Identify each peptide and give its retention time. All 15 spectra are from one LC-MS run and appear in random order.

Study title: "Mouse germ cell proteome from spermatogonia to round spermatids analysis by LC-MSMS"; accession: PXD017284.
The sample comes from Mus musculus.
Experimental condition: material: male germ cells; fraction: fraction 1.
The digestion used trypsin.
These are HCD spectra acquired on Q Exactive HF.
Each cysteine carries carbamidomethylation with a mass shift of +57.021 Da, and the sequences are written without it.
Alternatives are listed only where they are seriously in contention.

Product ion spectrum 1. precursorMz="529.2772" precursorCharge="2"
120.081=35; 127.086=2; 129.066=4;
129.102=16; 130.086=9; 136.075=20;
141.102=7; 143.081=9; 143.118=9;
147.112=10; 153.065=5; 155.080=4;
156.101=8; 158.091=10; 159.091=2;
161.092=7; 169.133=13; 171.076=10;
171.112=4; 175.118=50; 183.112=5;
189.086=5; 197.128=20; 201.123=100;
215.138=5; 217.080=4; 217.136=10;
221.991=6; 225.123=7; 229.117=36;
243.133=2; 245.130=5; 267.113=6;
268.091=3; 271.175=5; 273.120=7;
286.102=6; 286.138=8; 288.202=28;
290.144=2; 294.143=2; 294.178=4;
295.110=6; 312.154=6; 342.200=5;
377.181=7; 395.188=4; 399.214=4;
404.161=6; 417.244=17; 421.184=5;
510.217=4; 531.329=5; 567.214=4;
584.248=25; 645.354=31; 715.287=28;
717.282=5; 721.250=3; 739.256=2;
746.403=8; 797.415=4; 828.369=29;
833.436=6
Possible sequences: {"[-17.0265]-QLSTDLELR": 0.99}
Annotated peaks:
158.09 y1-NH3+
175.12 y1+
197.13 a2+
225.12 b2+
271.18 y2-NH3+
288.20 y2+
294.14 b3-H2O+
312.15 b3+
395.19 b4-H2O+
417.24 y3+
510.22 b5-H2O+
645.35 y5+
746.40 y6+
833.44 y7+
Further peaks fit a co-eluting peptide: DILMYMDR (2+, m/z 528.74): b2+ 229.12, y2+ 290.14, b3+ 342.20, y3+ 421.18, y4+ 584.25, y5+ 715.29, y6+ 828.37
Retention time: 65.7 min

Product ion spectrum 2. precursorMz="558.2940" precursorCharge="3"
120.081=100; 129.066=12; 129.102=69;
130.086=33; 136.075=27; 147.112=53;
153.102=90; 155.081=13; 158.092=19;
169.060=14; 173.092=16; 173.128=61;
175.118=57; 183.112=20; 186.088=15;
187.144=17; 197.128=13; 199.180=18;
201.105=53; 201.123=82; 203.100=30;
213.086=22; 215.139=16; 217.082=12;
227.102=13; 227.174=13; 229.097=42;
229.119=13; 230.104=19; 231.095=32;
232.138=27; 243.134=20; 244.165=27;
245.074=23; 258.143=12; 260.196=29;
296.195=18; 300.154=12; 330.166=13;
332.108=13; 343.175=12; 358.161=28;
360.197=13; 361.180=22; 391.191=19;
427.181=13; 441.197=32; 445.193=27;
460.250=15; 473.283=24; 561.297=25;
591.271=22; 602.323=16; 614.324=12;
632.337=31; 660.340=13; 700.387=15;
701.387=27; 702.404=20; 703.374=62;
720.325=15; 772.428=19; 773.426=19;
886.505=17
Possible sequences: {"LLAESEDLVTELQGR": 0.99}
Annotated peaks:
158.09 y1-NH3+
175.12 y1+
199.18 a2+
227.17 b2+
232.14 y2+
343.18 y3-NH3+
360.20 y3+
473.28 y4+
602.32 y5+
703.37 y6+
Retention time: 72.5 min

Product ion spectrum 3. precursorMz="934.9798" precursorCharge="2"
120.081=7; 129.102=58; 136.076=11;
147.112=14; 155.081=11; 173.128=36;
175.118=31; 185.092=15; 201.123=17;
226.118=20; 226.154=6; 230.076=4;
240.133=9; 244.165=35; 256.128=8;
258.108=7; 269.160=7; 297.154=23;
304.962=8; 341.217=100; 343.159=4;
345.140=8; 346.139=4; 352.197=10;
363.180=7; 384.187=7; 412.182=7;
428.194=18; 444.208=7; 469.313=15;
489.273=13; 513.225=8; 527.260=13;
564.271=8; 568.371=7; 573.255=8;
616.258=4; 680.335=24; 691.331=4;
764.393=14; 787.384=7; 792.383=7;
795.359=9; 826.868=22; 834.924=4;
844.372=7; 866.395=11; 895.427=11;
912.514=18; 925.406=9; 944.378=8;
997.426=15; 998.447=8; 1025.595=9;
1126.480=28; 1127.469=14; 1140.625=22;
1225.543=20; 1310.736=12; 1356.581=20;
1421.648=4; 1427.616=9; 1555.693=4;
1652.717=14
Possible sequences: {"SLGGDEGLDITQDVKPPK": 0.99}
Annotated peaks:
129.10 y1-H2O+
147.11 y1+
173.13 a2+
201.12 b2+
226.15 y2-H2O+
230.08 int. GGD
240.13 b3-H2O+
244.17 y2+
297.15 b4-H2O+
341.22 y3+
343.16 int. QDV
345.14 int. TQD
412.18 b5-H2O+
444.21 int. TQDV
469.31 y4+
616.26 b7+
834.92 y16++
844.37 b9+
912.51 y8+
1025.60 y9+
1140.63 y10+
1310.74 y12+
Further peaks fit a co-eluting peptide: SKPGAAMVEMADGYAVDR (2+, m/z 934.43): y1+ 175.12, y6+ 680.34, y7+ 795.36, y8+ 866.40, y10+ 1126.48, y11+ 1225.54, y12+ 1356.58, y15+ 1555.69
Retention time: 54.8 min

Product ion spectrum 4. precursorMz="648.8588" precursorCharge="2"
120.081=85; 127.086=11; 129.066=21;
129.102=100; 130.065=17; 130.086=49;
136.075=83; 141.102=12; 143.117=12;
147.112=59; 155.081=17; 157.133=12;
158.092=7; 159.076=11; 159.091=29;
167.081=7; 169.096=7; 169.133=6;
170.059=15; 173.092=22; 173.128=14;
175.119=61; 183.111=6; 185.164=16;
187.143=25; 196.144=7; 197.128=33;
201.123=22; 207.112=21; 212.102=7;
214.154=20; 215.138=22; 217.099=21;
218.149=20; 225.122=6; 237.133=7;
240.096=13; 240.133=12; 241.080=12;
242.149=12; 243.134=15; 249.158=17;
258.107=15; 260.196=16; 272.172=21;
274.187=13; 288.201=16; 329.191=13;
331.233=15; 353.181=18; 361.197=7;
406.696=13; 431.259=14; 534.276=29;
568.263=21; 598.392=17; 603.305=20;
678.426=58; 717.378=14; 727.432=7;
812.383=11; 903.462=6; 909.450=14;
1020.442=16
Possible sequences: {"QLQEAEGPLLAK": 0.99}
Annotated peaks:
129.10 y1-H2O+
130.09 y1-NH3+
147.11 y1+
201.12 y2-NH3+
214.15 a2+
218.15 y2+
225.12 b2-NH3+
242.15 b2+
331.23 y3+
353.18 b3-NH3+
598.39 y6+
727.43 y7+
Retention time: 41.7 min

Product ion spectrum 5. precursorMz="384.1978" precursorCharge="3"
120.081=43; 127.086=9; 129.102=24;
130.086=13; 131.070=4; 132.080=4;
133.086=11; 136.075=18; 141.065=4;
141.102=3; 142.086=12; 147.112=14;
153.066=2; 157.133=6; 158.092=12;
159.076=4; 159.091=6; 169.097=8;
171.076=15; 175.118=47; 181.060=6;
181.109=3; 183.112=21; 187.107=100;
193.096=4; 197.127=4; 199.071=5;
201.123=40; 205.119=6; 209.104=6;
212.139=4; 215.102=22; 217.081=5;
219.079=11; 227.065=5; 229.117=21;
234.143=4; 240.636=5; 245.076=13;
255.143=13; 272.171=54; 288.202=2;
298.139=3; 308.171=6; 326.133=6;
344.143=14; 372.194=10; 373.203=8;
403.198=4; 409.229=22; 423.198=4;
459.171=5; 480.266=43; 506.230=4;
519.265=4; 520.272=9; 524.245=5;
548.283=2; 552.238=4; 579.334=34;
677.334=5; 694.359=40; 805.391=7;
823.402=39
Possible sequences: {"LDVEDVAHPR": 0.99}
Annotated peaks:
158.09 y1-NH3+
175.12 y1+
181.11 int. AH-CO
187.11 int. DV-CO
201.12 a2+
205.12 y3++
209.10 int. AH
215.10 int. DV
217.08 int. ED-CO
227.07 int. ED-H2O
229.12 b2+
240.64 y4++
245.08 int. ED
255.14 y2-NH3+
272.17 y2+
308.17 int. VAH
326.13 int. DVE-H2O
344.14 int. DVE
403.20 y7-H2O++
409.23 y3+
423.20 int. DVAH
459.17 int. DVED
480.27 y4+
579.33 y5+
677.33 y6-NH3+
694.36 y6+
805.39 y7-H2O+
823.40 y7+
Retention time: 35.6 min

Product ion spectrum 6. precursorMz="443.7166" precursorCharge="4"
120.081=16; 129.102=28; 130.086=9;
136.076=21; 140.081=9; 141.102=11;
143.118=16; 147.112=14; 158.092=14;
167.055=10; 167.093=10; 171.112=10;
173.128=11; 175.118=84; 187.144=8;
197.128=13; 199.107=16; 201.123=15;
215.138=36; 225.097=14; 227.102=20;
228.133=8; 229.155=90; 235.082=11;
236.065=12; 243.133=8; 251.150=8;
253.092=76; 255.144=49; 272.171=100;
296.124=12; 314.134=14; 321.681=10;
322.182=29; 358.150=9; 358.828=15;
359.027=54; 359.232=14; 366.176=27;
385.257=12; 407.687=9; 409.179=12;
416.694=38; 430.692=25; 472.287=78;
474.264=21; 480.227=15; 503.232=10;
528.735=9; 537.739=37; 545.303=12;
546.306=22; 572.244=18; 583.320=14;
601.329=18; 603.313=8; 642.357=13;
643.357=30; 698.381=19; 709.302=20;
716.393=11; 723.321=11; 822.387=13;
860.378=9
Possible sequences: {"DHLHYGHVDPESIPR": 0.99}
Annotated peaks:
136.08 immonium Y
158.09 y1-NH3+
173.13 int. SI-CO
175.12 y1+
199.11 int. PE-CO
201.12 int. SI
225.10 a2+
227.10 int. PE
228.13 y4-NH3++
235.08 b2-H2O+
251.15 int. HL
253.09 b2+
255.14 y2-NH3+
272.17 y2+
296.12 int. PES-H2O
314.13 int. PES
358.15 int. HYG
358.83 b9+++
366.18 b3+
385.26 y3+
409.18 int. GHVD
430.69 b7++
472.29 y4+
480.23 b8++
503.23 b4+
528.74 b9-H2O++
537.74 b9++
583.32 y5-H2O+
601.33 y5+
698.38 y6+
723.32 b6+
860.38 b7+
Retention time: 36.0 min

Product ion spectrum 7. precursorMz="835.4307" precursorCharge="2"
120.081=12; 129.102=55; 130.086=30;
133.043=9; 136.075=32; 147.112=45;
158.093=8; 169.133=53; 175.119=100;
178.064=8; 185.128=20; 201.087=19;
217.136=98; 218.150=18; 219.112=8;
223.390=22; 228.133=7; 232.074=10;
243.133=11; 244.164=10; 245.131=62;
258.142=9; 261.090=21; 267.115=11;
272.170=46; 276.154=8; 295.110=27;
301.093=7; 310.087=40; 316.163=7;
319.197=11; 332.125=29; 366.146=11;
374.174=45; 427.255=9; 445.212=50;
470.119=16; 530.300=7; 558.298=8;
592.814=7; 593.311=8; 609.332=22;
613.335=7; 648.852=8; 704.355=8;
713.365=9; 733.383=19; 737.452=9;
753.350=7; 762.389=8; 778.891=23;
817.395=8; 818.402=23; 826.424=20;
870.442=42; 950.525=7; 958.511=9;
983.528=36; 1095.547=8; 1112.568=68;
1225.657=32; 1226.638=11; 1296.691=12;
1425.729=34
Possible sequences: {"IMEAIELHREETAK": 0.99}
Annotated peaks:
129.10 y1-H2O+
130.09 y1-NH3+
147.11 y1+
185.13 int. AI
201.09 int. EA
217.14 a2+
218.15 y2+
243.13 int. IE
245.13 b2+
261.09 int. ME
319.20 y3+
332.13 int. MEA
374.17 b3+
427.26 int. AIEL
445.21 b4+
530.30 a5+
558.30 b5+
613.34 y10++
648.85 y11++
713.37 y12++
733.38 y6+
778.89 y13++
826.42 parent-H2O++
870.44 y7+
983.53 y8+
1095.55 y9-NH3+
1112.57 y9+
1225.66 y10+
1296.69 y11+
1425.73 y12+
Retention time: 34.7 min

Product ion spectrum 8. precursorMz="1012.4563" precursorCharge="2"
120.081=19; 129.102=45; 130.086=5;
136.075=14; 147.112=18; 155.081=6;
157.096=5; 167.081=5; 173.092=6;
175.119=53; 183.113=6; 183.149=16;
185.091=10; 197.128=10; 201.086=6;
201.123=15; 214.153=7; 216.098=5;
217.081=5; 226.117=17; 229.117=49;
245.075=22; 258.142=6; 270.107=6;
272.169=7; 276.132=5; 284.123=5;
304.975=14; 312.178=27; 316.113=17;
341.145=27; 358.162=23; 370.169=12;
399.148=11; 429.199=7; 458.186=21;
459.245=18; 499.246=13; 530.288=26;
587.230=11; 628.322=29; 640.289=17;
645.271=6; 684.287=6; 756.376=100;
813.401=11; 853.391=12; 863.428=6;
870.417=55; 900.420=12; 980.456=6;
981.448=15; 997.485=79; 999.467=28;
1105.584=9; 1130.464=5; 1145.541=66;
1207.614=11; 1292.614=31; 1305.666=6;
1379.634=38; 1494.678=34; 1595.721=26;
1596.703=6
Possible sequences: {"LDEATDSFFQNPEAFHR": 0.99}
Annotated peaks:
120.08 immonium F
155.08 int. AT-H2O
173.09 int. AT
175.12 y1+
201.09 int. EA
201.12 a2+
217.08 int. TD
229.12 b2+
245.08 int. DE
276.13 int. FQ
312.18 y2+
316.11 int. DEA
341.15 int. NPE
358.16 b3+
429.20 b4+
459.25 y3+
530.29 y4+
645.27 b6+
756.38 y6+
853.39 y7-NH3+
870.42 y7+
980.46 y8-H2O+
981.45 y8-NH3+
1145.54 y9+
1292.61 y10+
1379.63 y11+
1494.68 y12+
1595.72 y13+
Further peaks fit a co-eluting peptide: ADPQDLADPQDRGDSQDMPSLPGTSDEPIPSGQPVCPR (4+, m/z 1012.21): y2+ 272.17, b3+ 284.12, y5+ 628.32, b6+ 640.29, y7+ 813.40, y9+ 997.49
Retention time: 63.5 min

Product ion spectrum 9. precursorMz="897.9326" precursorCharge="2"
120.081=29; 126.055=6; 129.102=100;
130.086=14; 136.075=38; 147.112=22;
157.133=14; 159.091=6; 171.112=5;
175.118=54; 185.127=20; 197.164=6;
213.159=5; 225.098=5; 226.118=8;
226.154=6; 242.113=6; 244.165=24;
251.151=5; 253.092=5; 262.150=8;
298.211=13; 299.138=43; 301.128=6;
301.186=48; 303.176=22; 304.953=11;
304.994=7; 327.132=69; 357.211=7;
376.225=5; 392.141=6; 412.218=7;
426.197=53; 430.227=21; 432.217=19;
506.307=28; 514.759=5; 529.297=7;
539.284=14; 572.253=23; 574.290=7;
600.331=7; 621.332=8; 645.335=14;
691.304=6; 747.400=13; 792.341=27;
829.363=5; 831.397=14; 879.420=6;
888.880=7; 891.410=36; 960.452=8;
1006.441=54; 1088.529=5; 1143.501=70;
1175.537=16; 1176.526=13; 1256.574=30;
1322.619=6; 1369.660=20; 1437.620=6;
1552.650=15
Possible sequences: {"YYVLLHDVTSGDEQR": 0.99}
Annotated peaks:
136.08 immonium Y
175.12 y1+
213.16 int. VL
225.10 int. HD-CO
251.15 int. LH
253.09 int. HD
299.14 a2+
303.18 y2+
327.13 b2+
426.20 b3+
432.22 y3+
539.28 b4+
572.25 y10++
691.30 y6+
792.34 y7+
891.41 y8+
1006.44 y9+
1143.50 y10+
1256.57 y11+
1369.66 y12+
Retention time: 54.8 min

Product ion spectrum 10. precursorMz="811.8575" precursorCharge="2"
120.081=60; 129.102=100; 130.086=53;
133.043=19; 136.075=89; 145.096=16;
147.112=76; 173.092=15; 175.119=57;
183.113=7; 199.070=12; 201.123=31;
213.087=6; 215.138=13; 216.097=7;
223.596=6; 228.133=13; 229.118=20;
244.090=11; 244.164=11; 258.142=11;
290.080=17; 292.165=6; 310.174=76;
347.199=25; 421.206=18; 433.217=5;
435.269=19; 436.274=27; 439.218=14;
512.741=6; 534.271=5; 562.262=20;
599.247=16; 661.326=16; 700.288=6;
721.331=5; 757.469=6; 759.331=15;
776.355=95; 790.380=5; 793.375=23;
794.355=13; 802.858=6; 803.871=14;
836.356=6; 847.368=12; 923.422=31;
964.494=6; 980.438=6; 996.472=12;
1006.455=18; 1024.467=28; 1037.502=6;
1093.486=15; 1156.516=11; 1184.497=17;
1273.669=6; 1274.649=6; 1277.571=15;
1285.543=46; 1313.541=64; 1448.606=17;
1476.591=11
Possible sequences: {"RFEEVDFTCEYK": 0.99}
Annotated peaks:
120.08 immonium F
129.10 y1-H2O+
130.09 y1-NH3+
133.04 immonium C(cam)
136.08 immonium Y
147.11 y1+
201.12 int. EV-CO
229.12 int. EV
290.08 int. CE
292.17 y2-H2O+
310.17 y2+
421.21 y3-H2O+
433.22 b3+
439.22 y3+
512.74 b8++
562.26 b4+
599.25 y4+
661.33 b5+
700.29 y5+
759.33 b6-NH3+
776.36 b6+
802.86 parent-H2O++
847.37 y6+
923.42 b7+
996.47 a8+
1006.46 b8-H2O+
1024.47 b8+
1184.50 b9+
1285.54 a10+
1313.54 b10+
1448.61 y11-H2O+
1476.59 b11+
Retention time: 49.9 min

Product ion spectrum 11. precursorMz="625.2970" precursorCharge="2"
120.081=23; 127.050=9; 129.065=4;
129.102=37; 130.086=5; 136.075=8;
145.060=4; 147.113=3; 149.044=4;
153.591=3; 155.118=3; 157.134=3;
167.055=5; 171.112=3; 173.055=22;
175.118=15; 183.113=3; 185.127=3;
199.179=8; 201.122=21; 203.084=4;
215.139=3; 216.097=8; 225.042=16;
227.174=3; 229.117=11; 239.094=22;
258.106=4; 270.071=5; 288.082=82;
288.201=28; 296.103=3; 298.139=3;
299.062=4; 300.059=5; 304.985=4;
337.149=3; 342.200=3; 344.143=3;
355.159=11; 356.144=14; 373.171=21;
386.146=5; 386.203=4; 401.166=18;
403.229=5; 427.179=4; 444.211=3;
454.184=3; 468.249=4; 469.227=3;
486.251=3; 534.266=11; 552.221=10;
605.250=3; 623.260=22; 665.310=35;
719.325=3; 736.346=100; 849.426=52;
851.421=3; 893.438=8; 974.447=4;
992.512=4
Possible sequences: {"GDDLLAMMDRL": 0.99}
Annotated peaks:
145.06 a2+
157.13 int. LA-CO
173.06 b2+
185.13 int. LA
199.18 int. LL-CO
201.12 int. DL-CO
203.08 int. AM
227.17 int. LL
229.12 int. DL
270.07 b3-H2O+
288.08 b3+
288.20 y2+
342.20 int. DLL
344.14 int. DDL
373.17 a4+
386.20 y3-NH3+
401.17 b4+
403.23 y3+
534.27 y4+
665.31 y5+
719.33 y6-NH3+
736.35 y6+
849.43 y7+
Retention time: 83.1 min

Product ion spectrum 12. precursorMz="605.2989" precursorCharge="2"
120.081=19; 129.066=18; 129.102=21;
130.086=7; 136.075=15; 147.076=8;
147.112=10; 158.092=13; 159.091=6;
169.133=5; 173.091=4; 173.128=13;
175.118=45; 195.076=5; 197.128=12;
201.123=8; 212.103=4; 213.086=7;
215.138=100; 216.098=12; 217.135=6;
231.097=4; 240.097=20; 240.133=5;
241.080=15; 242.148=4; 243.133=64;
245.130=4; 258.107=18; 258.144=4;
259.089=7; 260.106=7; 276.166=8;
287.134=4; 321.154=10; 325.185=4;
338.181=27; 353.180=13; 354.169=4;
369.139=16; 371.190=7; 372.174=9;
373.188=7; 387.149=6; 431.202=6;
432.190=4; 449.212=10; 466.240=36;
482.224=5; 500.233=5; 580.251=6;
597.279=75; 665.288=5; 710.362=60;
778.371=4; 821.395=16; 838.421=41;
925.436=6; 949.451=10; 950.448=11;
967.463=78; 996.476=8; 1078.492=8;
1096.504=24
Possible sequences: {"LEEQLMQYR": 0.99}
Annotated peaks:
136.08 immonium Y
158.09 y1-NH3+
175.12 y1+
215.14 a2+
217.14 int. LM-CO
231.10 int. EE-CO
240.10 int. EQ-H2O
241.08 int. EE-H2O
242.15 int. QL
243.13 b2+
245.13 int. LM
258.11 int. EQ
259.09 int. EE
260.11 int. MQ
321.15 y2-NH3+
338.18 y2+
353.18 int. EQL-H2O
369.14 int. EEQ-H2O
371.19 int. EQL
372.17 b3+
373.19 int. QLM
387.15 int. EEQ
449.21 y3-NH3+
466.24 y3+
482.22 b4-H2O+
500.23 b4+
580.25 y4-NH3+
597.28 y4+
710.36 y5+
821.40 y6-NH3+
838.42 y6+
949.45 y7-H2O+
950.45 y7-H2O+ 13C
967.46 y7+
1078.49 y8-H2O+
1096.50 y8+
Retention time: 45.9 min

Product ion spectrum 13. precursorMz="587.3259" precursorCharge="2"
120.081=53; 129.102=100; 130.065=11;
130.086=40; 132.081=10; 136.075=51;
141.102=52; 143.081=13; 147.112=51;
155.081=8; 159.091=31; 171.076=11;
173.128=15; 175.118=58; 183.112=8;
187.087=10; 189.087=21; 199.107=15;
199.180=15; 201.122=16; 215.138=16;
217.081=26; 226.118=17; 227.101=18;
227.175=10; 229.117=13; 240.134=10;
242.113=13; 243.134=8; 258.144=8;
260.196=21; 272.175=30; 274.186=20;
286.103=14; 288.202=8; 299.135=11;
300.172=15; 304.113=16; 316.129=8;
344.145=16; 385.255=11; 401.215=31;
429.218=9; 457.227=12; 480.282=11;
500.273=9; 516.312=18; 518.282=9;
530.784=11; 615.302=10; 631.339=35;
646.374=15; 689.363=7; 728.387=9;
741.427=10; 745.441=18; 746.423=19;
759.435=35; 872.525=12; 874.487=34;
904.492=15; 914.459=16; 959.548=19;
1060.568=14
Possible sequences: {"IWEVKEELK": 0.99}
Annotated peaks:
129.10 y1-H2O+
130.09 y1-NH3+
147.11 y1+
159.09 immonium W
260.20 y2+
272.18 a2+
300.17 b2+
401.22 a3+
429.22 b3+
500.27 y4-H2O+
518.28 y4+
530.78 y8++
646.37 y5+
745.44 y6+
874.49 y7+
914.46 b7+
1060.57 y8+
Further peaks fit a co-eluting peptide: SESLKDVLER (2+, m/z 588.31): y1+ 175.12, b2+ 217.08, b3+ 304.11, y4+ 516.31, y5+ 631.34, y6+ 759.44, y8+ 959.55
Retention time: 43.1 min

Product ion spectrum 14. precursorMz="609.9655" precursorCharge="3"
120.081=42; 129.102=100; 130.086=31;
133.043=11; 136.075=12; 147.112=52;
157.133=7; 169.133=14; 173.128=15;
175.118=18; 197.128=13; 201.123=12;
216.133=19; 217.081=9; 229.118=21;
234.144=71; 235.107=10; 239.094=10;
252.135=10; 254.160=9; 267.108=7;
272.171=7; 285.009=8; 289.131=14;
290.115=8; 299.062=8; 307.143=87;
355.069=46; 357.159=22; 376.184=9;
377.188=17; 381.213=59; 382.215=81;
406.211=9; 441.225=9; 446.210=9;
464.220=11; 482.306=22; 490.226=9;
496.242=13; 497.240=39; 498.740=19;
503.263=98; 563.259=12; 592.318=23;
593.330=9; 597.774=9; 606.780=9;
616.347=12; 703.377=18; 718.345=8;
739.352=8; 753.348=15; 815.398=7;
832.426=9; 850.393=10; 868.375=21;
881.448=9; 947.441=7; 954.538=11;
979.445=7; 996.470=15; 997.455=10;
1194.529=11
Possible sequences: {"KPRPSEADDESLPVCK": 0.99}
Annotated peaks:
129.10 y1-H2O+
130.09 y1-NH3+
133.04 immonium C(cam)
147.11 y1+
252.14 y4++
289.13 y2-H2O+
290.12 y2-NH3+
307.14 y2+
357.16 int. PVC
406.21 y3+
441.23 b8++
490.23 b9-NH3++
498.74 b9++
503.26 y4+
563.26 b10++
597.77 b11-H2O++
606.78 b11++
616.35 y5+
703.38 y6+
815.40 y7-NH3+
832.43 y7+
850.39 y15++
881.45 b8+
947.44 y8+
979.45 b9-NH3+
996.47 b9+
1194.53 b11-H2O+
Retention time: 22.2 min

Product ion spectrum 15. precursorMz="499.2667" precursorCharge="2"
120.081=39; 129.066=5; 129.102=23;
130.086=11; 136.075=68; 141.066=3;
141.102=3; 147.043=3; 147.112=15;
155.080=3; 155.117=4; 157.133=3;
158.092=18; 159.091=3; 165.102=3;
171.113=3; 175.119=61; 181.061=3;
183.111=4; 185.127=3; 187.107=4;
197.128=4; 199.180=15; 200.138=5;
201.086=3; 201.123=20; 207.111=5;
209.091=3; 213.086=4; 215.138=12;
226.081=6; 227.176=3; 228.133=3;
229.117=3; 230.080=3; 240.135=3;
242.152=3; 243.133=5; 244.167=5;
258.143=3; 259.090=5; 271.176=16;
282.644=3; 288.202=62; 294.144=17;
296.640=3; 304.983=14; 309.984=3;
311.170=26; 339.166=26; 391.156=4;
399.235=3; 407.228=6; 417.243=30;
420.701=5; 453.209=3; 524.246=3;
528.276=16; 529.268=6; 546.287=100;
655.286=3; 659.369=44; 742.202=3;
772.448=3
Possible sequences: {"[-17.0265]-QNLIEELR": 0.99}
Annotated peaks:
158.09 y1-NH3+
175.12 y1+
199.18 int. LI-CO
200.14 int. NL-CO
215.14 int. IE-CO
226.08 b2+
227.18 int. LI
228.13 int. NL
243.13 int. IE
259.09 int. EE
271.18 y2-NH3+
288.20 y2+
311.17 a3+
339.17 b3+
399.24 y3-H2O+
417.24 y3+
528.28 y4-H2O+
546.29 y4+
659.37 y5+
772.45 y6+
Retention time: 74.0 min